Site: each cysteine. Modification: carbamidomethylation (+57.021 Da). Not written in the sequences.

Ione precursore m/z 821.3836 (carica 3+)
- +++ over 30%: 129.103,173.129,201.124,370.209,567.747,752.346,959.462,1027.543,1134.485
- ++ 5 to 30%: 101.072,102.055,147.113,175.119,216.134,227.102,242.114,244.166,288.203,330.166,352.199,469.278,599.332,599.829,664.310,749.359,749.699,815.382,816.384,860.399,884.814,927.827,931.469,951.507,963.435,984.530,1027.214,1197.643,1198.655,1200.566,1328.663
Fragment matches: 175.119 is y(1) | 288.203 is y(2) | 664.310 is y(5) | 1134.485 is y(10) | 567.747 is y(10)^2 | 752.346 is y(14)^2 | 749.359 is y(20)^3 | 860.399 is b(7) | 959.462 is b(8) | 1200.566 is b(11) | 1328.663 is b(12) | 931.469 is a(8) | 815.382 is parent-H2O^3 | 242.114 is int PGS | 370.209 is int PGSK | 102.055 is imm(E) | 749.699 is y(20)^3 iso1
Candidates:
1) SECRDLVVPGSKPSGNDSCELR [0.90]
PTMs: only the fixed ones
Calculated monoisotopic mass: 2461.1326 Da
Mass error: -1.5 ppm
Matched intensity: 49%
Backbone bonds with an ion: 8 of 21
Protein's organism: Homo sapiens

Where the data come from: Sample organism: Homo sapiens. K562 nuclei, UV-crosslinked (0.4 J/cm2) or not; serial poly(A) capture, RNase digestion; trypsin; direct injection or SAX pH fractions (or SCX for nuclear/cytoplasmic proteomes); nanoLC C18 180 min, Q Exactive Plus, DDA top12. The sample: strain: K562; material: cytoplasmic fraction; extract: total protein; method: nanoLC-MS/MS Q Exactive Plus, data-dependent. Digestion of the proteins employed trypsin. Fragmentation used: HCD.